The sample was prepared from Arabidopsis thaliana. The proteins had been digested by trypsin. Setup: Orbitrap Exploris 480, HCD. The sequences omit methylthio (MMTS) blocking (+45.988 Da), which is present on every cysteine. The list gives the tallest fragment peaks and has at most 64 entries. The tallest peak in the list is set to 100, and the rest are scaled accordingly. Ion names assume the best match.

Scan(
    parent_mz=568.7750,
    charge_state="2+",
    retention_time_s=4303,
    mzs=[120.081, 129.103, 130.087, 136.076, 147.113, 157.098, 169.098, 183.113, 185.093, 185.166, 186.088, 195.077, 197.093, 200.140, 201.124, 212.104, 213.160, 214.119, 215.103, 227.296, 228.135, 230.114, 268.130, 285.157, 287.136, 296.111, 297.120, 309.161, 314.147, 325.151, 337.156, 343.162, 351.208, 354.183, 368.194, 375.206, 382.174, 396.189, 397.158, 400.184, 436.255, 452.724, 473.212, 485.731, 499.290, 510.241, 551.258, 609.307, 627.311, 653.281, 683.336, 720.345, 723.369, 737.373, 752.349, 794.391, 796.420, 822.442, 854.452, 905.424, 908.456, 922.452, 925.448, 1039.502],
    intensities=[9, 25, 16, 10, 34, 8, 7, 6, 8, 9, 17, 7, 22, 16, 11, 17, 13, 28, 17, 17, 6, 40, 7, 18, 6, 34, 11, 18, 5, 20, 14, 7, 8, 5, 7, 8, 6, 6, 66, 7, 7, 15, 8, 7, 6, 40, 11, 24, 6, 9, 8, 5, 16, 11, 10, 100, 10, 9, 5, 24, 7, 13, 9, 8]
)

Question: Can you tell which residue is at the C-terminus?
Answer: Lysine, K.

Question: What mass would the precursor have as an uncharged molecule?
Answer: M = (m/z − 1.00728) × 2 = 1135.535 Da.

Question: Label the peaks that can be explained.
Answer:
129.103 → y1-H2O
130.087 → y1-NH3
147.113 → y1
185.166 → internal VI-CO
186.088 → internal QG
197.093 → b2-H2O
200.140 → internal QV-CO
212.104 → internal TQ-H2O
213.160 → internal VI
215.103 → b2
228.135 → internal QV
230.114 → internal TQ
285.157 → internal GQV
287.136 → internal TQG
296.111 → y2
314.147 → internal QGQ
325.151 → b3-H2O
343.162 → b3
382.174 → b4-H2O
397.158 → y3
400.184 → b4
452.724 → y8-H2O 2+
510.241 → y4
609.307 → y5
627.311 → b6
720.345 → y6-NH3
723.369 → b7-NH3
737.373 → y6
794.391 → y7
905.424 → y8-NH3
922.452 → y8

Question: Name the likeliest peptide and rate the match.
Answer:
* (ac)-ATQGQVITCK: very strong, 99%

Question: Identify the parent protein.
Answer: Alcohol dehydrogenase class-3 (ADH2, Q96533), residues 2 to 11; number of other genes with the same peptide: 2.

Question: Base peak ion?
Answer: At m/z 794.391 the ion is y7, which denotes the last 7 residues (GQVITCK), charge 1+.